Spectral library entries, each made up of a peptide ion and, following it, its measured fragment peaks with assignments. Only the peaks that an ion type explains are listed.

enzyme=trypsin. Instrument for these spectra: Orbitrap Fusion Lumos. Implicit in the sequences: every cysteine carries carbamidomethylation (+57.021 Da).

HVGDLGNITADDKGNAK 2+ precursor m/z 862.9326
147.112	10	y1
172.072	6	int(GN)
209.139	100	a2
237.134	58	b2
243.108	39	int(GNA)
272.125	7	int(VGD)
276.146	5	b3-H2O
294.153	6	b3
315.165	5	y3-NH3
332.193	9	y3
389.212	25	y4
409.182	19	b4
517.307	32	y5
522.266	10	b5
615.304	8	y6-NH3
632.329	15	y6
693.329	24	b7
806.417	10	b8
818.385	8	y8
854.419	6	precursor-NH3++
919.442	19	y9
1032.533	9	y10
1203.592	10	y12
1208.560	10	b12
1316.662	11	y13
1471.684	7	y15-NH3
1488.711	19	y15
1570.791	7	y16-NH3
Estimated confidence: almost certain

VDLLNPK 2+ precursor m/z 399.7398
86.094	24	imm. L/I
101.107	2	imm. K
129.102	19	y1-H2O
130.086	8	y1-NH3
147.113	26	y1
187.108	23	a2
199.180	6	int(LL-CO)
200.139	4	int(LN-CO)
201.124	12	int(DL-CO)
215.103	16	b2
226.155	13	y2-H2O
227.175	6	int(LL)
228.134	10	int(LN)
229.119	24	int(DL)
244.166	100	y2
328.187	2	b3
340.198	2	y3-H2O
341.182	17	y3-NH3
341.220	4	int(LLN)
342.201	13	int(DLL)
358.209	35	y3
454.267	4	y4-NH3
456.247	3	int(DLLN)
471.294	18	y4
584.378	29	y5
699.399	51	y6
Estimated confidence: almost certain

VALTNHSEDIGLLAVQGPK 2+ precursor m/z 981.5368
155.080	17	int(GP)
171.113	24	b2
226.154	16	y2-H2O
228.133	25	int(VQ)
244.165	50	y2
252.107	16	int(NH)
301.186	88	y3
411.234	32	y4-H2O
412.218	60	y4-NH3
429.242	39	y4
528.310	33	y5
599.350	39	y6
712.442	25	y7
723.379	23	b7
882.537	29	y9
967.444	64	b9
995.621	26	y10
1063.510	29	b10-NH3
1080.514	39	b10
1110.646	26	y11
1120.526	17	b11-NH3
1137.546	63	b11
1222.634	25	a12
1233.613	26	b12-NH3
1239.691	31	y12
1250.634	100	b12
1326.703	56	y13
1363.716	21	b13
Estimated confidence: almost certain